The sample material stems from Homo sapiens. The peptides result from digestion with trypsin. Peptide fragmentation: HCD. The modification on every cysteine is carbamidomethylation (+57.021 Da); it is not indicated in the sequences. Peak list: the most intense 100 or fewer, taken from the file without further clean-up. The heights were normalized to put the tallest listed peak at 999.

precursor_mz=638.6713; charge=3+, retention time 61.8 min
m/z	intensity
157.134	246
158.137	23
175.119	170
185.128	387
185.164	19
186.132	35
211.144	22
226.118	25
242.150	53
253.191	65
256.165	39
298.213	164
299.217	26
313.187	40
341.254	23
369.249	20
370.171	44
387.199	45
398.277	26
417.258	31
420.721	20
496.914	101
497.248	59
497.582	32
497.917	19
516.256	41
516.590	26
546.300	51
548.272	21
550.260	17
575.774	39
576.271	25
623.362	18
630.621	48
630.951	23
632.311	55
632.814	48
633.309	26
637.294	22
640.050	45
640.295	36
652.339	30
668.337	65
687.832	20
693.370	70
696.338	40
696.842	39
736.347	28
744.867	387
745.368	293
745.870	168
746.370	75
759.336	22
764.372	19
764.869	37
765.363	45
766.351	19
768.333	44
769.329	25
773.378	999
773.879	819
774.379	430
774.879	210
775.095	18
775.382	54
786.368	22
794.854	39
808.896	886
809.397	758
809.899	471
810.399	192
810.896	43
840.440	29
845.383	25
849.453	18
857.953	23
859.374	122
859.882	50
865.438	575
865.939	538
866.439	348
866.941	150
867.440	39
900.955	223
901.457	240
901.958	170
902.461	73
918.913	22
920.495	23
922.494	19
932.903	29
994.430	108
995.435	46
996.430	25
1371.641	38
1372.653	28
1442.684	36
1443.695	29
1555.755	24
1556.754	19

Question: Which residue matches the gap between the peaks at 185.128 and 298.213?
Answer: The step is 113.085; leucine or isoleucine (L/I) has residue mass 113.084 and matches it.

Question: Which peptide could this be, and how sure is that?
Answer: {"LALAGPQLRPEMSYPDR": "firm"}

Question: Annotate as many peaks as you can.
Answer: 157.13 a2+, 158.14 a2+ isotope, 175.12 y1+, 185.13 b2+, 186.13 b2+ isotope, 226.12 PQ internal, 242.15 QL internal, 256.17 ALA internal, 298.21 b3+, 299.22 b3+ isotope, 313.19 ALAG internal, 341.25 a4+, 369.25 b4+, 370.17 y3-NH3+, 387.20 y3+, 550.26 y4+, 575.77 y9++, 576.27 y9++ isotope, 632.31 y10++, 632.81 y10++ isotope, 687.83 y11-NH3++, 696.34 y11++, 696.84 y11++ isotope, 736.35 y12-NH3++, 744.87 y12++, 745.37 y12++ isotope, 745.87 y12++ 2nd isotope, 746.37 y12++ 3rd isotope, 764.37 y13-H2O++, 764.87 y13-NH3++, 768.33 y6+, 773.38 y13++, 773.88 y13++ isotope, 774.38 y13++ 2nd isotope, 774.88 y13++ 3rd isotope, 808.90 y14++, 809.40 y14++ isotope, 809.90 y14++ 2nd isotope, 810.40 y14++ 3rd isotope, 865.44 y15++, 865.94 y15++ isotope, 866.44 y15++ 2nd isotope, 866.94 y15++ 3rd isotope, 900.96 y16++, 901.46 y16++ isotope, 901.96 y16++ 2nd isotope, 902.46 y16++ 3rd isotope, 994.43 y8+, 995.44 y8+ isotope, 996.43 y8+ 2nd isotope